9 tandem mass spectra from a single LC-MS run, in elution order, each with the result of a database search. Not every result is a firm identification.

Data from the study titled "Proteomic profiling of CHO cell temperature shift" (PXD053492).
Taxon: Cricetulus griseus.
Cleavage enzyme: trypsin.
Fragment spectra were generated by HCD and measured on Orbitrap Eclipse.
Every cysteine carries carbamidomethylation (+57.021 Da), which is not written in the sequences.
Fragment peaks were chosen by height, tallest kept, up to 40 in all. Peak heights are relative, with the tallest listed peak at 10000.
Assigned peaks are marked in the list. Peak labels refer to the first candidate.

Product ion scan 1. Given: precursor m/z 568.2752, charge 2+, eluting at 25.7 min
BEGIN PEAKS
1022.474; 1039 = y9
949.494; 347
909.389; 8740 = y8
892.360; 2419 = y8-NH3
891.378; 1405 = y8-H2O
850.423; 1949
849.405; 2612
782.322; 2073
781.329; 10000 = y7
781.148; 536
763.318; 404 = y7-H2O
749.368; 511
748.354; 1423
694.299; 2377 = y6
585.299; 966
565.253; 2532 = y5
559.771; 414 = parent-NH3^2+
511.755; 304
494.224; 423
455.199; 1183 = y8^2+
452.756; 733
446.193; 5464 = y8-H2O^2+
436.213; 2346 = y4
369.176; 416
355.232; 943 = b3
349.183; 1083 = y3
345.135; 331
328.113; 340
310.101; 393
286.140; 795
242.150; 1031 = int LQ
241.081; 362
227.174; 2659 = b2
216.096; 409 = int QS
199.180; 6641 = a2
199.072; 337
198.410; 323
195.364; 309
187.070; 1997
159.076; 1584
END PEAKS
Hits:
* LLQSEESSSR	0.90
PTMs: none

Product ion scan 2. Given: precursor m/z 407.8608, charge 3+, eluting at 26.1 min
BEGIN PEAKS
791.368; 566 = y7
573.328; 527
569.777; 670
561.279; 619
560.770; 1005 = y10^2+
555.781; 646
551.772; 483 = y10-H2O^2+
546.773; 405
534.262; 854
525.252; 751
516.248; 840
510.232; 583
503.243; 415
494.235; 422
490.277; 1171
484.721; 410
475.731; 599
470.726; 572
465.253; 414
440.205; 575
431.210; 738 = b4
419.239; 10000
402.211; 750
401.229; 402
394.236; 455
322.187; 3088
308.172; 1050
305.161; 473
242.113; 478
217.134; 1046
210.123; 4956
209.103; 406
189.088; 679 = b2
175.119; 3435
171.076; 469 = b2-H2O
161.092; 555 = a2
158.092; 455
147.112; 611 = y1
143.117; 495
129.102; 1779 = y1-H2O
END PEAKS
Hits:
* TSEISEAHYGK	0.90
PTMs: none
Apparently also in the isolation window: VAHSDKPGSTSAAPFR/4 at m/z 407.71, with 175.119 is y1, 308.172 is b3, 322.187 is y2, 419.239 is y3, 490.277 is y4, 510.232 is b5

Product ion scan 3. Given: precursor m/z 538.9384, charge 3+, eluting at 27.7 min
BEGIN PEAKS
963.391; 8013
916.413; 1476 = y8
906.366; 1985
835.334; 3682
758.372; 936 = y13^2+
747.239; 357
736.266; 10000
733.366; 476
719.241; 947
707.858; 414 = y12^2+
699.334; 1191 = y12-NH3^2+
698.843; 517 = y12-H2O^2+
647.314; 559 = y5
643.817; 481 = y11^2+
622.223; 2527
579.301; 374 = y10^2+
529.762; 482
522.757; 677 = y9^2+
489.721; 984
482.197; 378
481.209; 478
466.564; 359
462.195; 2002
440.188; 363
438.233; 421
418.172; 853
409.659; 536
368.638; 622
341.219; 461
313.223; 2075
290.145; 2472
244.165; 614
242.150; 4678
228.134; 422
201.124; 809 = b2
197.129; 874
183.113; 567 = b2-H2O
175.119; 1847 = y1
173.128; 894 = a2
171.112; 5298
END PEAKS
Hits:
* VTQELKGPDSEQQR	0.99
PTMs: none
Organism: Cricetulus griseus
Apparently also in the isolation window: IGAVNCGDDR/2 at m/z 538.74, with 171.112 is b2, 242.150 is b3, 290.145 is y2, 341.219 is b4, 462.195 is y4, 622.223 is y5, 736.266 is y6, 835.334 is y7, 963.391 is y9

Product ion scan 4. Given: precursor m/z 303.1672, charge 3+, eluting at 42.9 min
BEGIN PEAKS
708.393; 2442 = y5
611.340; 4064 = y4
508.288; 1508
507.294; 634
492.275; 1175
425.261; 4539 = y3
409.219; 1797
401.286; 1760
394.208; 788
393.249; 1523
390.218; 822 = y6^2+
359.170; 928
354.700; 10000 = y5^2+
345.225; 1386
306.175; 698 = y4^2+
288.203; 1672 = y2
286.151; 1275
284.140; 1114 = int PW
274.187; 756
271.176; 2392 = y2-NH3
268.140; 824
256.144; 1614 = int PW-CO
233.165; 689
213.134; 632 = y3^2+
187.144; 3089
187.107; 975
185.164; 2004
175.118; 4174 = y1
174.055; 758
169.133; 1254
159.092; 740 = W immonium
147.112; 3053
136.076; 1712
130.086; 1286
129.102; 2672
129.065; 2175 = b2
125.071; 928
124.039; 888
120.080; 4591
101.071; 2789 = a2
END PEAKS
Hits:
* AGAPWHLR	0.99
PTMs: none
Organism: Cricetulus griseus

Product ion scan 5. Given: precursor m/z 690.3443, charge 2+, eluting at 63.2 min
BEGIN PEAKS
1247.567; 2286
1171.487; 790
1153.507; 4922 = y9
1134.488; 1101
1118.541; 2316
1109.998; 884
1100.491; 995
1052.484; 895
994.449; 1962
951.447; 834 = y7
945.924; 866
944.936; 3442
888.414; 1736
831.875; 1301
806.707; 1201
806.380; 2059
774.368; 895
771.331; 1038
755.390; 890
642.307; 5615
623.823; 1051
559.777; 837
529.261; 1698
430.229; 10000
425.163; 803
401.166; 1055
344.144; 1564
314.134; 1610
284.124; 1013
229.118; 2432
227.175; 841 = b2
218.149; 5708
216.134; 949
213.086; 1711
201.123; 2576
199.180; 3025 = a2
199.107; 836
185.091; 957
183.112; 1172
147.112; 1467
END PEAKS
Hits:
* IISDYQQLEDR	0.60
* none of these	0.40
Apparently also in the isolation window: IDDPTDSKPEDWDKPEHIPDPDAK/4 at m/z 690.82, with 147.112 is y1, 218.149 is y2, 229.118 is b2, 344.144 is b3, 430.229 is y4, 642.307 is y6, 755.390 is y7, 1118.541 is y10

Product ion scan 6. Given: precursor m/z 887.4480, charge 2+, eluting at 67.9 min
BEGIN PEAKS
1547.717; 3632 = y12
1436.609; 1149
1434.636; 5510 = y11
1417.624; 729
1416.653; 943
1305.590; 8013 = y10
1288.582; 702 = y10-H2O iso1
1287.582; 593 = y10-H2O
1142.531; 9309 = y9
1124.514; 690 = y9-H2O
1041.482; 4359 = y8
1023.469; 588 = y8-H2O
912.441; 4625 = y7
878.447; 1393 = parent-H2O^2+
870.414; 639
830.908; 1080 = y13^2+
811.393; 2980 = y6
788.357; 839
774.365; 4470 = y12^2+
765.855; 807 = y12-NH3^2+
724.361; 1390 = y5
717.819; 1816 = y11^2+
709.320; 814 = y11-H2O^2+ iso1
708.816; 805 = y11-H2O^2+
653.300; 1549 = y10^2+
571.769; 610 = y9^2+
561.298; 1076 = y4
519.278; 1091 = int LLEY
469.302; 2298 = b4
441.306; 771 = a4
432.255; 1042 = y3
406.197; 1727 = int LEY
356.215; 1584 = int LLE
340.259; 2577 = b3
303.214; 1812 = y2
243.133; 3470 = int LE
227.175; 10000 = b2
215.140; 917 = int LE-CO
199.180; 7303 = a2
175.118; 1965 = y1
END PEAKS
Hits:
* LLLEYTETSYEEKR	0.99
PTMs: none

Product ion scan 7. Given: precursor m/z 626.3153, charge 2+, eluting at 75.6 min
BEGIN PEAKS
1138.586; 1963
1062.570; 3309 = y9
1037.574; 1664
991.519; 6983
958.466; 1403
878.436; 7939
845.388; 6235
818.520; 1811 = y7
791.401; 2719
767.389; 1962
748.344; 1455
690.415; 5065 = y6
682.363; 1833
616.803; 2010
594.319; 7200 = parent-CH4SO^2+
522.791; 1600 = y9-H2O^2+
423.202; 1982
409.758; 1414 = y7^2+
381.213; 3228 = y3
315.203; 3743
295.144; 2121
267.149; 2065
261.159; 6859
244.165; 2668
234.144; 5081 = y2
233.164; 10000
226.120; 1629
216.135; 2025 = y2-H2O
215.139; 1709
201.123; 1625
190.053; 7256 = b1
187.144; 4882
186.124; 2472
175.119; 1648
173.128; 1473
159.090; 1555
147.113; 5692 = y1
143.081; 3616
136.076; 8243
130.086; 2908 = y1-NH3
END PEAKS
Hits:
* (ac)-M(ox)EDKPLVFSK	0.99
PTMs: acetylation on the N-terminus and oxidation on M1

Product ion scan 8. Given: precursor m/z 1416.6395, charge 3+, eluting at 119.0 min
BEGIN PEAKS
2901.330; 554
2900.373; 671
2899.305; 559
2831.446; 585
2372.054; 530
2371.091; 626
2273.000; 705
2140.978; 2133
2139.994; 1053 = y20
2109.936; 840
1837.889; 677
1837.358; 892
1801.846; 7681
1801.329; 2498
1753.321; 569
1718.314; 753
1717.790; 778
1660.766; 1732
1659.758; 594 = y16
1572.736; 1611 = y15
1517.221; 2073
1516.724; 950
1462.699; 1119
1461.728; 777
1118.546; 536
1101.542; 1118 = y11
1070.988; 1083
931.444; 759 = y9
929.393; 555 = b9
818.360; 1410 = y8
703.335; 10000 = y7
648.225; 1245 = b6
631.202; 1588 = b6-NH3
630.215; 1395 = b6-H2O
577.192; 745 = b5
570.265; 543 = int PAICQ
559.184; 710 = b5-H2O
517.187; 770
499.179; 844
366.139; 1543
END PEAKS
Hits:
* MDDNTAPAICQPSAGVHIVMPGYYSPENMGLLDPATSDGR	0.90
PTMs: only the fixed ones
Organism: Cricetulus griseus

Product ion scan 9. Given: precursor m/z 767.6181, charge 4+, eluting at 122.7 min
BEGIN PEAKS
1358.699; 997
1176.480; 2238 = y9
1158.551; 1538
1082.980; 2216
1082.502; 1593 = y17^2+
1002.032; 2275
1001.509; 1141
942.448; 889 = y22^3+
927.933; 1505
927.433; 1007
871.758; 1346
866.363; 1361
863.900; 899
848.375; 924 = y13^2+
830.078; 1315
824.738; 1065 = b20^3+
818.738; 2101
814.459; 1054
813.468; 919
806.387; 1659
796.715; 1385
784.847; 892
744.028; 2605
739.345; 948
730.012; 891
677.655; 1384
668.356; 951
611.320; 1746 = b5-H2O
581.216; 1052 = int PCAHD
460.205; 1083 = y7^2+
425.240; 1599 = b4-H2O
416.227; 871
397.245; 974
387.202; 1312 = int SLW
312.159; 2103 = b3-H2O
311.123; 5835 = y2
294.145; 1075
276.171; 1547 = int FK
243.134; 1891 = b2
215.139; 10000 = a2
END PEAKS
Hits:
* EISLWFKPEELIDYKPCAHDWVYE	0.90
PTMs: only the fixed ones
Organism: Cricetulus griseus